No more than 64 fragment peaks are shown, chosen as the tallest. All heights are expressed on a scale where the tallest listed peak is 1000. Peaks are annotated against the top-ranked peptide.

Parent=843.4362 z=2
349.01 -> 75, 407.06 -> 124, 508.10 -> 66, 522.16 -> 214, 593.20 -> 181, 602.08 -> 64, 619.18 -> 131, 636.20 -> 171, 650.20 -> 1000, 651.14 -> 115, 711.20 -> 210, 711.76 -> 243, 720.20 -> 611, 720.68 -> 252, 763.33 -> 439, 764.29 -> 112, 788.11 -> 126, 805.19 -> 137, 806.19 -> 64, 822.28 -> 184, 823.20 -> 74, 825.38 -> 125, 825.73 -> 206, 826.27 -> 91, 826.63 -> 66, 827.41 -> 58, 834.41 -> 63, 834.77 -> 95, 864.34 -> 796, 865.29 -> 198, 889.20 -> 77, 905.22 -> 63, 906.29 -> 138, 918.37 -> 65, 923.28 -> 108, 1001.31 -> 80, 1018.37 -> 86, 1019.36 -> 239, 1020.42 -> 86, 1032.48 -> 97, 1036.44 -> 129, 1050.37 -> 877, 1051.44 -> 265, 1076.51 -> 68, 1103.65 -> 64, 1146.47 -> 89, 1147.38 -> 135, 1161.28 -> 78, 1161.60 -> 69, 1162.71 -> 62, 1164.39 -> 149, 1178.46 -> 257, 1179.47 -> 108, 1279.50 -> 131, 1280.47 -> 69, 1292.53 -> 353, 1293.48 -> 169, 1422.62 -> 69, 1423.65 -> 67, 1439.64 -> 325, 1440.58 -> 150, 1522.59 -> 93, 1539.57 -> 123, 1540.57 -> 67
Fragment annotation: 407.06 y3; 522.16 y4; 593.20 y5; 650.20 y6; 763.33 y7; 864.34 y8; 1050.37 y9; 1178.46 y10; 1292.53 y11; 1439.64 y12; 720.20 y12(2+); 508.10 b4; 636.20 b5; 822.28 b6; 923.28 b7; 1036.44 b8; 1164.39 b10; 1279.50 b11; 1539.57 b13; 1032.48 y9-18; 1161.60 y10-17; 1422.62 y12-17; 711.20 y12-18(2+); 619.18 b5-17; 805.19 b6-17; 905.22 b7-18; 906.29 b7-17; 1018.37 b8-18; 1019.36 b8-17; 1076.51 b9-17; 1146.47 b10-18; 1147.38 b10-17; 1522.59 b13-17; 834.41 parent-18(2+); 651.14 y6+i; 764.29 y7+i; 806.19 b6-17+i; 823.20 b6+i; 865.29 y8+i; 1020.42 b8-17+i; 1051.44 y9+i; 1162.71 y10-17+i; 1179.47 y10+i; 1280.47 b11+i; 1293.48 y11+i; 1423.65 y12-17+i; 1440.58 y12+i; 1540.57 b13+i
Peptide matches:
1) FVFNQWTLGADFLK, 0.99
Mods: none; Molecular formula: C83H116N18O20; Monoisotopic mass: 1684.8613 Da; Mass error: -2.1 ppm; Bonds covered: 11 of 13; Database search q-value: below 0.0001

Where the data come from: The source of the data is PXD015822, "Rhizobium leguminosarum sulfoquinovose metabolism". Derived from Rhizobium cf. leguminosarum. Recorded for this sample: material: whole cell lysate; treatment: sulfoquinovose. Digested with trypsin. The measurements used LTQ Orbitrap Elite as the mass spectrometer and CID for fragmentation. Fragment m/z values are accurate only to about 0.5.